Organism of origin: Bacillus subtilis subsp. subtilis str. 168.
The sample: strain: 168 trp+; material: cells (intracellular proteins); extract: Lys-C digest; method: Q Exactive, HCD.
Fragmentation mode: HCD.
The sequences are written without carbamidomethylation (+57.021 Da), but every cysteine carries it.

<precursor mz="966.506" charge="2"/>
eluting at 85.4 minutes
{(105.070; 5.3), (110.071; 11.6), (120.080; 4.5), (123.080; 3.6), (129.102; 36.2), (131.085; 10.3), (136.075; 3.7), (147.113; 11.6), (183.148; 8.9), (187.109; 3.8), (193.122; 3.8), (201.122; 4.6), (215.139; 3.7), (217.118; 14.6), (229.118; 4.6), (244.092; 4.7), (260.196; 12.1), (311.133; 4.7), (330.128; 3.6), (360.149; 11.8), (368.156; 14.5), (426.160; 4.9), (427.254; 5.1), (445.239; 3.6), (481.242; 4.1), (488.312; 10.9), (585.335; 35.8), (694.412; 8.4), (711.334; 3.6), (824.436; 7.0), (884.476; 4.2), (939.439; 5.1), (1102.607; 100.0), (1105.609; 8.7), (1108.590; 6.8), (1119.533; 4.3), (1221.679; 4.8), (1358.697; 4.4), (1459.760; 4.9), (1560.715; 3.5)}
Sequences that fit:
1. TSNGITHIDYKDVDLLK (0.99)
Modifications: none | Chemical formula: C85H138N22O29 | Monoisotopic mass: 1931.0000 Da | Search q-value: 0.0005 | Source protein: Small ribosomal subunit protein bS18 (rpsR, P21475) | Location: 19-35 | Protein's organism: Bacillus subtilis | Peptide ends: one end was not made by the enzyme
Matched peaks: {"110.07": "Imm-H", "129.10": "y1-H2O", "136.08": "Imm-Y", "147.11": "y1", "260.20": "y2", "330.13": "internal DVD", "360.15": "b4", "488.31": "y4", "711.33": "b7", "824.44": "b8", "939.44": "b9", "1108.59": "y9", "1221.68": "y10", "1459.76": "y12"}